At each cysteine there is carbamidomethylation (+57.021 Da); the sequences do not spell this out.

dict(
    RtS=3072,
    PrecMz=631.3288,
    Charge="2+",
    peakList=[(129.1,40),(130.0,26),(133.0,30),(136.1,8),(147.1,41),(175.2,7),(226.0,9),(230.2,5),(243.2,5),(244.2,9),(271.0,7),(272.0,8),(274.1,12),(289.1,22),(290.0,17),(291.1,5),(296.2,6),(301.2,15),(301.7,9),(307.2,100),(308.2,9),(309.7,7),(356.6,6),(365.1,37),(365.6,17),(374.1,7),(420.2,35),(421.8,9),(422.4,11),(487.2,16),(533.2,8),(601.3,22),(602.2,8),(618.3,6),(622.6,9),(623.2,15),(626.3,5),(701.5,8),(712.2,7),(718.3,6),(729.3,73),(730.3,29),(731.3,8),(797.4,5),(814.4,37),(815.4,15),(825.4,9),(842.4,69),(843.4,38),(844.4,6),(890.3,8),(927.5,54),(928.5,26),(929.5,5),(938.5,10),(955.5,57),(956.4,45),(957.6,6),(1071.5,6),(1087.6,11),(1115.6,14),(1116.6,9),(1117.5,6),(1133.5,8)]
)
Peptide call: RGCINQLLCK
Assignment confidence: 99%
Monoisotopic mass: 1260.6431 Da | Matched intensity: 58% | Bond coverage: 7 of 9 | Taxon: Mus musculus
Ion assignments: {"129.1": "a1", "147.1": "y1", "289.1": "y2-H2O", "301.2": "b5²⁺", "307.2": "y2", "365.1": "b6²⁺", "374.1": "b3", "420.2": "y3", "421.8": "b7²⁺", "487.2": "b4", "533.2": "y4", "601.3": "b5", "602.2": "b5+i", "622.6": "precursor-H2O²⁺", "712.2": "b6-NH3", "729.3": "b6", "730.3": "b6+i", "825.4": "b7-NH3", "842.4": "b7", "843.4": "b7+i", "938.5": "b8-NH3", "955.5": "b8", "1115.6": "b9", "1116.6": "b9+i"}

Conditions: Sampled organism(s): Mus musculus. The sample was digested using trypsin. Fragments were measured at unit resolution, so match them within 0.5 m/z.